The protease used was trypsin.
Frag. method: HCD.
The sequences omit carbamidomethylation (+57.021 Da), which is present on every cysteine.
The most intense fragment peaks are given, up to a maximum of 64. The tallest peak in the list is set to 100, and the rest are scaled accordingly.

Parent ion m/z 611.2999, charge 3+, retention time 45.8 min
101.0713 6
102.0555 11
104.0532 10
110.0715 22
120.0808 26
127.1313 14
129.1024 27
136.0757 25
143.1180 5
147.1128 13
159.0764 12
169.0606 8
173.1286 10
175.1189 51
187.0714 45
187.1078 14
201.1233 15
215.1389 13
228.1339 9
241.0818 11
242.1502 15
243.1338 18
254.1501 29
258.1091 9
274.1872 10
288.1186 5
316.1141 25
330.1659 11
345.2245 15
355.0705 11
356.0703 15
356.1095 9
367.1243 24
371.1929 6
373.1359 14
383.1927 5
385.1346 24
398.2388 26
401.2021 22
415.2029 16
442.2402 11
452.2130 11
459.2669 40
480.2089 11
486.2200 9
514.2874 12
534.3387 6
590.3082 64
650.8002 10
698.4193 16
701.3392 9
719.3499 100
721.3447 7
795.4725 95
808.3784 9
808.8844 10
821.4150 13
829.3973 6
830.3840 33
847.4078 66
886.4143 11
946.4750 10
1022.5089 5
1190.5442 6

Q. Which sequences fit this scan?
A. ASLELQEDVQEMNAVR (0.99)

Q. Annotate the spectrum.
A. y1 at 175.12; y2 at 274.19; y3 at 345.22; y4 at 459.27; y5 at 590.31; y6 at 719.35; y7 at 847.41; y8 at 946.48; y10 at 1190.54; b2 at 159.08; b4 at 401.20; b5 at 514.29; b8 at 886.41; y4-NH3 at 442.24; y6-H2O at 701.34; y7-H2O at 829.40; y7-NH3 at 830.38; y7-H2O(2+) at 415.20; y11-H2O(2+) at 650.80; b3-H2O at 254.15; b4-H2O at 383.19; internal SL-CO at 173.13; internal SL at 201.12; internal LE-CO at 215.14; internal VQ at 228.13; internal LQ at 242.15; internal LE at 243.13; internal QE at 258.11; internal SLE at 330.17; internal ELQ at 371.19; internal QED at 373.14; internal LQED at 486.22; Imm-Q at 101.07; Imm-E at 102.06; Imm-M at 104.05

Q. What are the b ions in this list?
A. b2, b4, b5 and b8.

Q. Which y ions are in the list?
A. y1, y2, y3, y4, y5, y6, y7, y8 and y10.

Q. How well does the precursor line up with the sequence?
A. We calculate m/z 611.3000, so the error is -0.2 ppm.

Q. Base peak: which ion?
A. m/z: 719.3499 | Ion: y6 | Description: the last 6 residues (EMNAVR), charge 1+